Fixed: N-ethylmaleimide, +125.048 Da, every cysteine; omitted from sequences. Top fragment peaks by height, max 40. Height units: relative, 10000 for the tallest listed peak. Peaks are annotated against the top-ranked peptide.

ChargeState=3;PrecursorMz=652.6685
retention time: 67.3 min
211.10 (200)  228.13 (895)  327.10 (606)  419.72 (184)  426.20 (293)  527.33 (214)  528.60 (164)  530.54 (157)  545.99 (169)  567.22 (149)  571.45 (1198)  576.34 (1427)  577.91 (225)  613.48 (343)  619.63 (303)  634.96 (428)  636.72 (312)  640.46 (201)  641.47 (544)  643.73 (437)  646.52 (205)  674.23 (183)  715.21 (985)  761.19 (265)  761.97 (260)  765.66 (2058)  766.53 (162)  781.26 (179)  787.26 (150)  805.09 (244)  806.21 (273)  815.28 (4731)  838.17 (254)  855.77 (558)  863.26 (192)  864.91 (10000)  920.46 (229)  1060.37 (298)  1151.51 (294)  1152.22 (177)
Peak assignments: b2 = 228.13, b3 = 327.10, b4 = 426.20, b5 = 527.33, y16-NH3^3 or y16-H2O^3 = 571.45, y11^2 = 576.34, y17^3 = 619.63, b12^2 = 636.72, y13^2 = 715.21, y14^2 = 765.66, y15^2 = 815.28, y8 = 838.17, y16^2 = 864.91, y11 = 1151.51
Candidate: VQVVTFMPSEGPTDLHAK
Conf.: good
Theoretical neutral mass: 1954.9822 Da; Error: +0.7 ppm; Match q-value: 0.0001; Observed mass: 1954.984 Da; Residues whose order the peaks leave open: F6-M7, P8-E10, G11-P12, T13-K18

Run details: Protease: trypsin. Spectra from Orbitrap Fusion Lumos, fragmentation method CID. Expect fragment mass errors of up to 0.5 m/z.